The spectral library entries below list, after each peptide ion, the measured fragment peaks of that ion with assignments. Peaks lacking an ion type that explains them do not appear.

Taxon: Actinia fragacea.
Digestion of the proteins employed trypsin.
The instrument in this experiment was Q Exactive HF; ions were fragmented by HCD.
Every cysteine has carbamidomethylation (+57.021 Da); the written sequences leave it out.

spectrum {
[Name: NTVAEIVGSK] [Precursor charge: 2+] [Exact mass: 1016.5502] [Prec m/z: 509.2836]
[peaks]
102.056 = 18 imm E,
129.103 = 73 y1-H2O,
130.087 = 7 y1-NH3,
147.113 = 17 y1,
188.103 = 50 a2,
198.088 = 28 b2-H2O,
216.098 = 50 b2,
234.145 = 10 y2,
287.172 = 27 a3,
291.167 = 41 y3,
297.156 = 20 b3-H2O,
300.156 = 14 VAE internal,
314.171 = 14 AEI internal,
315.166 = 10 b3,
390.235 = 37 y4,
413.240 = 11 VAEI internal,
503.319 = 24 y5,
632.361 = 24 y6,
703.398 = 100 y7,
802.467 = 49 y8
}
Match confidence: confident

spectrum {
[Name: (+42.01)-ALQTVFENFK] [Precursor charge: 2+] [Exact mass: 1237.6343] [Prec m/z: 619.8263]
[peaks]
101.071 = 27 imm Q,
120.081 = 56 imm F,
129.103 = 16 y1-H2O,
130.086 = 11 y1-NH3,
147.113 = 23 y1,
201.123 = 11 TV internal,
212.103 = 26 QT-H2O internal,
227.139 = 59 b2,
230.113 = 13 QT internal,
234.124 = 7 NF-CO internal,
242.150 = 59 LQ internal,
244.093 = 10 EN internal,
262.119 = 11 NF internal,
277.119 = 18 FE internal,
294.181 = 27 y2,
325.187 = 20 LQT-H2O internal,
343.198 = 11 LQT internal,
348.192 = 5 TVF internal,
355.198 = 14 b3,
391.162 = 26 FEN internal,
391.197 = 14 y3-NH3,
408.224 = 40 y3,
438.235 = 38 b4-H2O,
456.245 = 11 b4,
497.753 = 12 y8-H2O++,
498.256 = 13 y8-H2O++ isotope,
519.256 = 8 y4-H2O,
537.266 = 34 y4,
537.304 = 9 b5-H2O,
667.308 = 7 y5-NH3,
684.334 = 100 y5,
783.403 = 44 y6,
884.450 = 84 y7,
994.492 = 11 y8-H2O,
995.487 = 29 y8-NH3,
1012.508 = 13 y8
}
Match confidence: confident

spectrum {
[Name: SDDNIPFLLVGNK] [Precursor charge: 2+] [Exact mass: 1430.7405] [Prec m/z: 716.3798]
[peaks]
120.081 = 21 imm F,
129.103 = 15 y1-H2O,
130.087 = 7 y1-NH3,
147.113 = 16 y1,
175.071 = 6 a2,
203.067 = 18 b2,
318.094 = 13 b3,
318.178 = 20 y3,
358.212 = 21 IPF internal,
415.109 = 10 b4-NH3,
417.245 = 17 y4,
432.137 = 34 b4,
471.296 = 18 IPFL internal,
517.225 = 19 a5,
528.193 = 7 b5-NH3,
530.331 = 11 y5,
545.219 = 21 b5,
570.364 = 11 PFLLV internal,
643.413 = 7 y6,
887.535 = 100 y8
}
Match confidence: confident